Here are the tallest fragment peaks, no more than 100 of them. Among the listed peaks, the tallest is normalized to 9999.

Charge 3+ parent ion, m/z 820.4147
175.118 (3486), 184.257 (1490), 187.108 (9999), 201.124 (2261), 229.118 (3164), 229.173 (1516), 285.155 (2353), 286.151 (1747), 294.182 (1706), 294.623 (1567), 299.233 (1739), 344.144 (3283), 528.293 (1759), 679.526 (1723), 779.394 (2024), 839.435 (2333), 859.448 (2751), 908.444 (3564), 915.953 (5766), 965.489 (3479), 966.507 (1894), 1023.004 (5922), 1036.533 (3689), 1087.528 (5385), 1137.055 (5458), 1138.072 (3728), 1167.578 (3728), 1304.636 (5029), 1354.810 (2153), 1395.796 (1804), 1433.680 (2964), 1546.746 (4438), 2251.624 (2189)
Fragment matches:
175.118,y1 +R
779.394,y6
908.444,y7 +E
1036.533,y8 +K
1167.578,y9 +M
1304.636,y10 +H
1433.680,y11 +E
1546.746,y12 +L
915.953,y15²⁺ +NAV
965.489,y16²⁺ +V
1023.004,y17²⁺ +D
1087.528,y18²⁺ +E
1137.055,y19²⁺ +V
187.108,b2 +SV
201.124,internal VE-CO
229.118,internal VE
285.155,internal VNA
344.144,internal VED
Proposed sequence: SVVEDVNAVLEHMKEFTEQVR 99%
PTMs: none
Error: +2.5 ppm
Explained intensity: 72%
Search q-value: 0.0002
From protein: Glucose-6-phosphate isomerase (ASPBRDRAFT_43188, A0A1L9UJF7)
Measured neutral mass: 2458.222 Da

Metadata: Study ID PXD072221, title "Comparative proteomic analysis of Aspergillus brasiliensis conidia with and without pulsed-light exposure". Sample from Aspergillus brasiliensis CBS 101740. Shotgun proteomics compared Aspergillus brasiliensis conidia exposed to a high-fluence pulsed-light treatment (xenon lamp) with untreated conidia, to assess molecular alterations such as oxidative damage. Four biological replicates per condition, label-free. Sample conditions: strain: CBS 101740; material: conidia; treatment: pulsed light; dose: 1.24 J/cm2. The peptides result from digestion with trypsin. The spectra were recorded on Q Exactive HF.